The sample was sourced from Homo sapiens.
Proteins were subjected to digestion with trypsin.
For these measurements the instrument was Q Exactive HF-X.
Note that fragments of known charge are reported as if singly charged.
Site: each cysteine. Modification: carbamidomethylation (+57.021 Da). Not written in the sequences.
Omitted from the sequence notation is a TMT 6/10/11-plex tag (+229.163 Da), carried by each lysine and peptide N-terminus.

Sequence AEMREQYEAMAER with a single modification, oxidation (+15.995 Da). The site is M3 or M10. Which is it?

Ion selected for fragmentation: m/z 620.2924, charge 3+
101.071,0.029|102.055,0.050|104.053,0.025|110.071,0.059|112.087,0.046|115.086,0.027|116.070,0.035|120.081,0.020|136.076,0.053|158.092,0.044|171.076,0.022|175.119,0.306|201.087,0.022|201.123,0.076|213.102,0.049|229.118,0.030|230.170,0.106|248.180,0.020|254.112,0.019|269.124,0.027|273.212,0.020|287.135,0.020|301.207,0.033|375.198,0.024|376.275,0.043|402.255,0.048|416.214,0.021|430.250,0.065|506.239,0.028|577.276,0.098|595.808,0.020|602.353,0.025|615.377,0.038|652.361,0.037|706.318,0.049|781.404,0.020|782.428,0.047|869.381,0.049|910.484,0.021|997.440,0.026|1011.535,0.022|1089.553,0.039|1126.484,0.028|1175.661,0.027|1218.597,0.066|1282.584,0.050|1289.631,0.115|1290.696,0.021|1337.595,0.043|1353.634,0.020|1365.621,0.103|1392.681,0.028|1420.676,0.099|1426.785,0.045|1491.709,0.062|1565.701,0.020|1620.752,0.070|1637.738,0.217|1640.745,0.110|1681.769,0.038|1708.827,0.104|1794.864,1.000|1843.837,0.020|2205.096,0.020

Localization to M3 is in line with y7+ at 869.381, y9+ at 1126.484 and b8+ at 1282.584; localization to M10 is not. AEM[+15.9949]REQYEAMAER, modified at M3.

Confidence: almost certain, 99%
Peak assignments: y1+ 175.119, b9-CH4SO+ 1289.631, intact tag 230.170, y11-CH4SO+ 1365.621, b10-CH4SO+ 1420.676, internal-REQY 577.276, b12-CH4SO+ 1620.752, b8-CH4SO+ 1218.597, b2+ 430.250, b11-CH4SO+ 1491.709, imm Y 136.076, b8+ 1282.584, imm E 102.055, y6+ 706.318, y7+ 869.381, a2+ 402.255, imm R-NH3 112.087, y1-NH3+ 158.092, b7-CH4SO+ 1089.553, b1+ 301.207, imm Q 101.071, y9+ 1126.484, y4+ 506.239, y8+ 997.440, imm M 104.053, y3+ 375.198, b9+ 1353.634, y2-NH3+ 287.135, a1+ 273.212